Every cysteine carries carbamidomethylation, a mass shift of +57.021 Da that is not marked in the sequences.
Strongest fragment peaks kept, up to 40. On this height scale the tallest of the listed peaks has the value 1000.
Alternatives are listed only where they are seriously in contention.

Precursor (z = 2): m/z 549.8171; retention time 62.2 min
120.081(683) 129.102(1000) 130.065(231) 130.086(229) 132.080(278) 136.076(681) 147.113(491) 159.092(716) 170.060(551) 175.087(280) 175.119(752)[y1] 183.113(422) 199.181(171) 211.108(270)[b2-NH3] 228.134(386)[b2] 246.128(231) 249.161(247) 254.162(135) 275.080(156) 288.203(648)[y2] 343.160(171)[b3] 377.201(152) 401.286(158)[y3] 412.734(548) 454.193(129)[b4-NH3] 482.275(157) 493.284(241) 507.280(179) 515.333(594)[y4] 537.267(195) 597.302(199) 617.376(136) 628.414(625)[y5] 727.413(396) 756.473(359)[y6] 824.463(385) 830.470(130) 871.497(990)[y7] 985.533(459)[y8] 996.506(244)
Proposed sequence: LNDQLNLLR, probability 99%
Molecular formula: C47H83N15O15; Calculated mass: 1097.6193 Da; Precursor error: +0.3 ppm; Share of listed intensity explained: 37%; Bond coverage: 8 of 8; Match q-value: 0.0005; Measured neutral mass: 1097.620 Da; Stretches of unproven order: none

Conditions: Proteolytic enzyme: trypsin. The data come from Q Exactive HF.